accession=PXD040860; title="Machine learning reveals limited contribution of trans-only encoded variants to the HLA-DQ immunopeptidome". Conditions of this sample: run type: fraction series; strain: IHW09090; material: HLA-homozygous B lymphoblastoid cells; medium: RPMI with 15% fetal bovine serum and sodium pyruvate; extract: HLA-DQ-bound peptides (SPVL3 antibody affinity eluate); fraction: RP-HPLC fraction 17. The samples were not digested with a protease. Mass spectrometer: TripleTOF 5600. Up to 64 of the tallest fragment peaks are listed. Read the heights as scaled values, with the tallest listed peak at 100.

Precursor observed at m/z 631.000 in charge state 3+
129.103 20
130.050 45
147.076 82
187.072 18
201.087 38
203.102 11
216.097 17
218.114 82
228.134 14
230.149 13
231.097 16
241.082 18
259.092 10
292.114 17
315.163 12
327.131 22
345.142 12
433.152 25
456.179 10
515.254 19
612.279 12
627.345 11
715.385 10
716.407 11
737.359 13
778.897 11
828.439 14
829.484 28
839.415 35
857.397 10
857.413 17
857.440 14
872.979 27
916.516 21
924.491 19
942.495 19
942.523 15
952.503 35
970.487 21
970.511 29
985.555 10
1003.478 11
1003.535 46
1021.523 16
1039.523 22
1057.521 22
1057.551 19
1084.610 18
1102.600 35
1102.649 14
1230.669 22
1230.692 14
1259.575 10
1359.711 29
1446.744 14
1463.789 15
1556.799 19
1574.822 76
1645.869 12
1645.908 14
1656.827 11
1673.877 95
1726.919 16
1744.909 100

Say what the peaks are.
y_1 +Q 147.076 | y_2 +A 218.114 | b_2 +TK 230.149 | b_7 716.407 | b_8 +L 829.484 | b_9 +S 916.516 | b_10 +S 1003.535 | b_11 +V 1102.600 | b_12 +Q 1230.669 | b_13 +E 1359.711 | b_14 +S 1446.744 | b_15 +Q 1574.822 | b_16 +V 1673.877 | b_17 +A 1744.909 | y_1-NH3 130.050 | y_2-NH3 201.087 | y_5-NH3 515.254 | b_6-H2O 627.345 | b_11-H2O 1084.610 | b_15-H2O 1556.799 | b_15-H2O++ 778.897 | b_16-NH3 1656.827 | b_16-H2O++ 828.439 | b_17-H2O 1726.919 | a_16 1645.869 | int(DA) 187.072 | int(SQ) 216.097 | int(VQ) 228.134 | int(QES-H2O) 327.131 | int(QES) 345.142

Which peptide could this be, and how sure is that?
TKTAKDALSSVQESQVAQ
Estimated confidence: 0.99
Not ruled out: none found